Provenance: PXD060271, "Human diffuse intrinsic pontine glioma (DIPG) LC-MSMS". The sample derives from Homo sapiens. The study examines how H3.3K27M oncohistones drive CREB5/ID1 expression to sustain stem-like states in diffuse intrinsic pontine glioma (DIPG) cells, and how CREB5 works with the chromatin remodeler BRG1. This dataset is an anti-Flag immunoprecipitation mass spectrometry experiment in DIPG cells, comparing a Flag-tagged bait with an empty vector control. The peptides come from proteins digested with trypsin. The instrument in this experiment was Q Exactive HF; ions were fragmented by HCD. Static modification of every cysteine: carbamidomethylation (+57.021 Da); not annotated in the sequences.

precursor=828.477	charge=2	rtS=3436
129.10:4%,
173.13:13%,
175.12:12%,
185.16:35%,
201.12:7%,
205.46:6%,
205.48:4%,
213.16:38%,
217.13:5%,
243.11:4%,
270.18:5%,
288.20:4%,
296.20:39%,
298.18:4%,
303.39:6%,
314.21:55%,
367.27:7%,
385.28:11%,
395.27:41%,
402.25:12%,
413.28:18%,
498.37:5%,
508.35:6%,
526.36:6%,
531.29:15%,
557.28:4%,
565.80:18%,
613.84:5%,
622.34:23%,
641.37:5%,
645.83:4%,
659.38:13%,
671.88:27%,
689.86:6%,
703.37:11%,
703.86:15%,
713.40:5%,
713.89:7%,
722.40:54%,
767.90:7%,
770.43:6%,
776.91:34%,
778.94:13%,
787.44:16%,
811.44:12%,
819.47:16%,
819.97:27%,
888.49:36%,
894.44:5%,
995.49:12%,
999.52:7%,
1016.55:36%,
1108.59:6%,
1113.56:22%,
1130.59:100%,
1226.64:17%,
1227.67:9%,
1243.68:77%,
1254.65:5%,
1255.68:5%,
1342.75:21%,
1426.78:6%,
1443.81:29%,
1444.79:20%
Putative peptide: VLTVINQTQKENLR
Conf.: 99%
Modifications: none; Intensity explained: 82%; Cleavages seen: 13 of 13; Observed mass: 1654.939 Da; Order not fixed by the main ion series: none
Fragment assignments:
* 173.13 = int. TV-CO
* 175.12 = y1
* 185.16 = a2
* 201.12 = int. TV
* 213.16 = b2
* 243.11 = int. NQ
* 288.20 = y2
* 296.20 = b3-H2O
* 314.21 = b3
* 385.28 = a4
* 395.27 = b4-H2O
* 402.25 = y3
* 413.28 = b4
* 498.37 = a5
* 508.35 = b5-H2O
* 526.36 = b5
* 531.29 = y4
* 557.28 = y9-NH3++
* 565.80 = y9++
* 613.84 = y10-NH3++
* 622.34 = y10++
* 641.37 = y5-H2O
* 659.38 = y5
* 671.88 = y11++
* 713.40 = y12-H2O++
* 713.89 = y12-NH3++
* 722.40 = y12++
* 778.94 = y13++
* 787.44 = y6
* 819.47 = precursor-H2O++
* 819.97 = precursor-NH3++
* 888.49 = y7
* 999.52 = y8-NH3
* 1016.55 = y8
* 1113.56 = y9-NH3
* 1130.59 = y9
* 1226.64 = y10-NH3
* 1243.68 = y10
* 1342.75 = y11
* 1426.78 = y12-NH3
* 1443.81 = y12